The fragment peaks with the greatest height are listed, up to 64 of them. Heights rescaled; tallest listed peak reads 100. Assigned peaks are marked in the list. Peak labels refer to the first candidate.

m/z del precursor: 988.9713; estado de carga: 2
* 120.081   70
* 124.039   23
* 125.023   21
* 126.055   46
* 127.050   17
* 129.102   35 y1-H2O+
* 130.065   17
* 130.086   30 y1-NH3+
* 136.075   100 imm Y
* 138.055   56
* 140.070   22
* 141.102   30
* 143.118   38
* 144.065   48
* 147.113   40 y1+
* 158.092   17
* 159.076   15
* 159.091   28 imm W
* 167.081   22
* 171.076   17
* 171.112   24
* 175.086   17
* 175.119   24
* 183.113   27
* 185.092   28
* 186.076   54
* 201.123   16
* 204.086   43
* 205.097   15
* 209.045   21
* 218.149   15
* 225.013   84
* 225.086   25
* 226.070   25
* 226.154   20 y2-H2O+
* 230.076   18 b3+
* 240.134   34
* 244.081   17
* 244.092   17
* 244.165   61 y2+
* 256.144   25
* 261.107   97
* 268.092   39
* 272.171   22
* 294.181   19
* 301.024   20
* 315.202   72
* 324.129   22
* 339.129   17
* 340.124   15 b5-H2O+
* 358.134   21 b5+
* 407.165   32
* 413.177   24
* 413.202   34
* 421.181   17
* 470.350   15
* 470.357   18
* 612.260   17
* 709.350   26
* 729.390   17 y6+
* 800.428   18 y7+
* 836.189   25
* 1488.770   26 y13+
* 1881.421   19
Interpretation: GGDAGMPSIDLYAGWELPK - highly likely
Modified residues: none
Mass error: -3.5 ppm
From protein: Type-1 blue copper-containing cupredoxin (KsCSTR_49510, Q1PVE2)
Taxon: Kuenenia stuttgartiensis
Observed mass: 1975.928 Da
Order taken from the database: G1-D3, A4-G5, P7-Y12, G14-L17

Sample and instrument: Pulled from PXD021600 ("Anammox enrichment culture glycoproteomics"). Species in the dataset: Candidatus Kuenenia stuttgartensis and Candidatus Brocadia sapporoensis. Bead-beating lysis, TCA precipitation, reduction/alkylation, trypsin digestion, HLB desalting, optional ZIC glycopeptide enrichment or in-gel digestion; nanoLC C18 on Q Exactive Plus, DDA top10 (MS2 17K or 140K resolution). Sample details: material: enrichment culture biomass. The proteins underwent trypsin digestion. Fragmentation mode: HCD.